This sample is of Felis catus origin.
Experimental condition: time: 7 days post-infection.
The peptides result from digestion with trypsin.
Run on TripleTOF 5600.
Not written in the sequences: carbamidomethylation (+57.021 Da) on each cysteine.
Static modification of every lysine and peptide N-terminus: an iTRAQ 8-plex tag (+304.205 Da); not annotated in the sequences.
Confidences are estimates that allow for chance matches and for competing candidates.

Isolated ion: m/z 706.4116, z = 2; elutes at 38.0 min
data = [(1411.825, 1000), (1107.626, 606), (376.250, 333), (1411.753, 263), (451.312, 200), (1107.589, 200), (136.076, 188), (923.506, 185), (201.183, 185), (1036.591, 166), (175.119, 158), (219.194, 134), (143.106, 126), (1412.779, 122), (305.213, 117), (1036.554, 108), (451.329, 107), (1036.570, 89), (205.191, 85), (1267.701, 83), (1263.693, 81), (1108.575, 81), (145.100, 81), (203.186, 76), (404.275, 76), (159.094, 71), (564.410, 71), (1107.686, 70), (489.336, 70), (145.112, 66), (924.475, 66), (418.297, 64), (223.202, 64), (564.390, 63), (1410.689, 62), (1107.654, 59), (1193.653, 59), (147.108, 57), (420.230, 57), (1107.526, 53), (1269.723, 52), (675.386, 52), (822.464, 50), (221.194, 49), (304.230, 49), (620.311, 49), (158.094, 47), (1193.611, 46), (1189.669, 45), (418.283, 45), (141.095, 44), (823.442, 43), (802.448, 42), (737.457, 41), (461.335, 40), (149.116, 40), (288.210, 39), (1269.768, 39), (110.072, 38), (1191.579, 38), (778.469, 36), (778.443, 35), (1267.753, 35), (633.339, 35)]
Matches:
1. AITFLQSATR, probability 0.90
Modifications: only the fixed ones; Bonds covered: 5 of 9; Protein match: AAA+ ATPase domain-containing protein (RFC4, A0ABI7ZD50); Residues the ladder does not order: L5-T9
Marked peaks:
y1-NH3: 158.094
y1: 175.119
whole tag: 305.213
b1: 376.250
a2: 461.335
b2: 489.336
y6: 675.386
b4: 737.457
y7: 822.464
y8: 923.506
y9: 1036.570
precursor: 1411.825